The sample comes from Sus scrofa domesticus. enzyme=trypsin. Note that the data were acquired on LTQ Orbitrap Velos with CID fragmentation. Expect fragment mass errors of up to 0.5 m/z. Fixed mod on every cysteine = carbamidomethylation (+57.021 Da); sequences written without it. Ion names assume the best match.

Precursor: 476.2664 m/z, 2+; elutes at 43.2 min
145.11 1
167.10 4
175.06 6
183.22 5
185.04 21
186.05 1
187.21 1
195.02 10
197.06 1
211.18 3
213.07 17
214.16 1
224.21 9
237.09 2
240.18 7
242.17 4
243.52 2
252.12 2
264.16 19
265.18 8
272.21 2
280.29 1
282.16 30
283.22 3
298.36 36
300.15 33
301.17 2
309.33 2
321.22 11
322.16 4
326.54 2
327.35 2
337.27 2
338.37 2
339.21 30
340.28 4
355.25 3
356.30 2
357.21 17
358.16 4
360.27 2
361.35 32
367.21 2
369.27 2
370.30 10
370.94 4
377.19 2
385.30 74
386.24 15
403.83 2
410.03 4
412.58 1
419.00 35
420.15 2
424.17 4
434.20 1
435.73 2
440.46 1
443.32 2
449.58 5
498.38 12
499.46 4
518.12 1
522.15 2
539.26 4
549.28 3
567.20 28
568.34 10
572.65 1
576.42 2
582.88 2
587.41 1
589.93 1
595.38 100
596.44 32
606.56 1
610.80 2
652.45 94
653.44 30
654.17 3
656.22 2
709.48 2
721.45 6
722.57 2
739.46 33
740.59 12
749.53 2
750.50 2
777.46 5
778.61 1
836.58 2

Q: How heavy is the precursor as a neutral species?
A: Multiplying (m/z − 1.00728) by 2 gives a neutral mass of 950.518 Da.

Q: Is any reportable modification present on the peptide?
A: No modification to report.

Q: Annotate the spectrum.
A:
| m/z | ion |
|---|---|
| 175.06 | y1 +R |
| 385.30 | y3 +PL |
| 498.38 | y4 +L |
| 595.38 | y5 +P |
| 298.36 | y5 2+ |
| 652.45 | y6 +G |
| 739.46 | y7 +S |
| 370.30 | y7 2+ |
| 419.00 | y8 2+ +P |
| 213.07 | b2 +DP |
| 300.15 | b3 +S |
| 357.21 | b4 +G |
| 567.20 | b6 +PL |
| 777.46 | b8 +PL |
| 721.45 | y7-H2O |
| 195.02 | b2-H2O |
| 282.16 | b3-H2O |
| 339.21 | b4-H2O |
| 549.28 | b6-H2O |
| 185.04 | a2 |
| 358.16 | b4 isotope |
| 386.24 | y3 isotope |
| 499.46 | y4 isotope |
| 568.34 | b6 isotope |
| 596.44 | y5 isotope |
| 653.44 | y6 isotope |
| 722.57 | y7-H2O isotope |
| 740.59 | y7 isotope |
| 778.61 | b8 isotope |

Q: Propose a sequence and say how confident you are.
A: DPSGPLPLR [0.99]